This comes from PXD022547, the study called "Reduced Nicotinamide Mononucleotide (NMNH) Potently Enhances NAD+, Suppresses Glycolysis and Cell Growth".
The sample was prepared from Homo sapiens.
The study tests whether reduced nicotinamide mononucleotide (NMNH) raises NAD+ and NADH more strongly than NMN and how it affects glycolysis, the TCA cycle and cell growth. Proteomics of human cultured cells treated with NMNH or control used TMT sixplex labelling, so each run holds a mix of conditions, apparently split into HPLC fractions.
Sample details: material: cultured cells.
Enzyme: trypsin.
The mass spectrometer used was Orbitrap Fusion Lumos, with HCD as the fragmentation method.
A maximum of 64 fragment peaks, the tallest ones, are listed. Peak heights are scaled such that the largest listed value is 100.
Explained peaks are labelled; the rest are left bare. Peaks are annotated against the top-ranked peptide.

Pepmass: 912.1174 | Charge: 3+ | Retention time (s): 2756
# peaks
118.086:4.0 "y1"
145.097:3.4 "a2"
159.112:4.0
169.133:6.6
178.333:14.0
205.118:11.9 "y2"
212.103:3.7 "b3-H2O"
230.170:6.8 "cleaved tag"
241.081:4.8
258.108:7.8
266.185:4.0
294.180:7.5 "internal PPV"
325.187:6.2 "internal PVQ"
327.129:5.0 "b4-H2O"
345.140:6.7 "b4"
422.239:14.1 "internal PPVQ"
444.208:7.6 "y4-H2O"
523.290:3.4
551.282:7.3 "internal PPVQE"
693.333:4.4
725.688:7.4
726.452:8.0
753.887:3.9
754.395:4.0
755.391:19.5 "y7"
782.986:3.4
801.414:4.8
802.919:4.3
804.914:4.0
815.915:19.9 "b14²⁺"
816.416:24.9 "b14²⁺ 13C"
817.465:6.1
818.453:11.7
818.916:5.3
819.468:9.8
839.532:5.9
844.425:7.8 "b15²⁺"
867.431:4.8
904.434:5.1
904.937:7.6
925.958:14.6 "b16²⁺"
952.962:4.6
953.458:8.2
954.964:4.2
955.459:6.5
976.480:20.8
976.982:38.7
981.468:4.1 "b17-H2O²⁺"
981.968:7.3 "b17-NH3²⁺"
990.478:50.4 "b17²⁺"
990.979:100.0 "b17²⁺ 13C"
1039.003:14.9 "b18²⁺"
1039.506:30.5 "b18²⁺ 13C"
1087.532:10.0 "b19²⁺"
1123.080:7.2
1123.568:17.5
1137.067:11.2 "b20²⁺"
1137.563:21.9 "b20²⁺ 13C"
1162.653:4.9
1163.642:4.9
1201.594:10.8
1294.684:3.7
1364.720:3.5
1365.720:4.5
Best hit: ATGDETGAK[+229.1629]VERADGYEPPVQESV
Reliability: probable, 90%
Could also be: none in contention
Modifications: a TMT 6/10/11-plex tag on K9 | Formula: C113[13C]4H185N30[15N]O44 | Calculated mass: 2733.3296 Da | Mass error: +0.3 ppm | Intensity explained: 60% | Bonds covered: 10 of 23 | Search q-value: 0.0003 | Source protein: Small ribosomal subunit protein eS1 (RPS3A, P61247) | Residues: 241-264